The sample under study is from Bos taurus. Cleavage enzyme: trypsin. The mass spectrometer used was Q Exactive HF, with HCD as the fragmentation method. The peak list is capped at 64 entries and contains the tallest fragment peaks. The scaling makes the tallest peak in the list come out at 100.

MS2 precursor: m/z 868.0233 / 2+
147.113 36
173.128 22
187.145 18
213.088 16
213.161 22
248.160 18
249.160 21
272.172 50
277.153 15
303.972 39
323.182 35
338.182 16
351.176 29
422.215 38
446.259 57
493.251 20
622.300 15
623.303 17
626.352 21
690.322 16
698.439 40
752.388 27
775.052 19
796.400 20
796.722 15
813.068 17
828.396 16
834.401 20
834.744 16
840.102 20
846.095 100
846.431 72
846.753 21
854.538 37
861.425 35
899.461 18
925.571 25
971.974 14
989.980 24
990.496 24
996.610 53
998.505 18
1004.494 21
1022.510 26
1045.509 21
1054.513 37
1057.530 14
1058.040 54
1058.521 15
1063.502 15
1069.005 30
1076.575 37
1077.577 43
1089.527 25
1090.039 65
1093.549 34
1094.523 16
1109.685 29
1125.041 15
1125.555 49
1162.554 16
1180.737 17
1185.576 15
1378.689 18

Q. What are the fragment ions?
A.
m/z 147.113: y1
m/z 698.439: y6
m/z 854.538: y8
m/z 925.571: y9
m/z 996.610: y10
m/z 1109.685: y11
m/z 1180.737: y12
m/z 213.161: b2
m/z 626.352: b6

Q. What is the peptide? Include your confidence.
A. IVVDQAIAAGVPVEIIK
Reliability: confident, 99%

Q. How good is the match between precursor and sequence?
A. The calculated m/z equals 868.0218; accordingly, the error equals +1.7 ppm.

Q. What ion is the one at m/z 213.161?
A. Peak at m/z 213.161, assigned b2: the first 2 residues (IV), charge 1+.

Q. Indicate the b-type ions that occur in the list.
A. b2 and b6.